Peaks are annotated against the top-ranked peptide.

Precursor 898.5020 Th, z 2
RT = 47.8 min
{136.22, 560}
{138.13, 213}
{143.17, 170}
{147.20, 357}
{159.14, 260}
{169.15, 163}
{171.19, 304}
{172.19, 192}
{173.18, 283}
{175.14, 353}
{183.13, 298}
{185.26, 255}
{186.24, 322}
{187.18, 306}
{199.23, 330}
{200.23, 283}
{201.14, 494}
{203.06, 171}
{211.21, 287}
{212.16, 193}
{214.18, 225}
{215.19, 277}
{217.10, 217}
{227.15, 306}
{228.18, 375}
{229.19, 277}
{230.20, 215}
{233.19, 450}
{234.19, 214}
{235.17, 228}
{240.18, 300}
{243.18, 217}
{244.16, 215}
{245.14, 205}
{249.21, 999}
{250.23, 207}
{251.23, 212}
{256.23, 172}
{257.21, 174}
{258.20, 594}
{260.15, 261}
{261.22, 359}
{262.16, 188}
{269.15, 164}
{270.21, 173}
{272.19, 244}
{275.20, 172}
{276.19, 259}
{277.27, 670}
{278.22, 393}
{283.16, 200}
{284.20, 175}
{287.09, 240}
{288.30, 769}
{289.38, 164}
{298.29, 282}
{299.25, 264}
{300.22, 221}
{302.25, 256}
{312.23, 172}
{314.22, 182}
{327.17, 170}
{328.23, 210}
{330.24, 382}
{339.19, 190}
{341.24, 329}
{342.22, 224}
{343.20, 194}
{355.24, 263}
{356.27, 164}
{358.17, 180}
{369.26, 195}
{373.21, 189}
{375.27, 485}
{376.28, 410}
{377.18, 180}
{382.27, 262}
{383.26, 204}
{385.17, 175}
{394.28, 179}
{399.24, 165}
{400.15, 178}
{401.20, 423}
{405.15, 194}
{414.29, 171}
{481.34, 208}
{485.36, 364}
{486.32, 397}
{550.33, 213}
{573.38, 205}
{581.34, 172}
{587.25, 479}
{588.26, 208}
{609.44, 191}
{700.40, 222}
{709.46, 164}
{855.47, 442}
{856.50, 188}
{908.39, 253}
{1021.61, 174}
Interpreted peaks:
ion	m/z
y1	147.20
b2	183.13
y2	276.19
a3	302.25
b3-H2O	312.23
b3	330.24
a4	373.21
y3	375.27
b4	401.20
b6	587.25
b7	700.40
y8	855.47
y8 13C	856.50
b10-NH3	1021.61
Best hit: [Gln->pyro-Glu]-QAFAEGLLKPGLNVVEK (prob. 0.90)
PTMs: cyclisation to pyroglutamate on the N-terminus
Chemical formula: C83H134N20O24
Monoisotopic mass: 1794.9880 Da
Precursor mass error: +0.8 ppm
Organism: Apis mellifera
Observed mass: 1794.989 Da
Order not shown by the fragments: Q1-A2, E5-G6, L8-K9, P10-V14

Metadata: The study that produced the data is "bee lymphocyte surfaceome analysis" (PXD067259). This sample is of Apis mellifera origin. Experimental condition: material: hemocytes; extract: cell-surface tryptic shaving peptides. The proteins were cleaved with trypsin. MS/MS on Orbitrap Exploris 240, fragmentation by HCD. Fragments were measured at unit resolution, so match them within 0.5 m/z.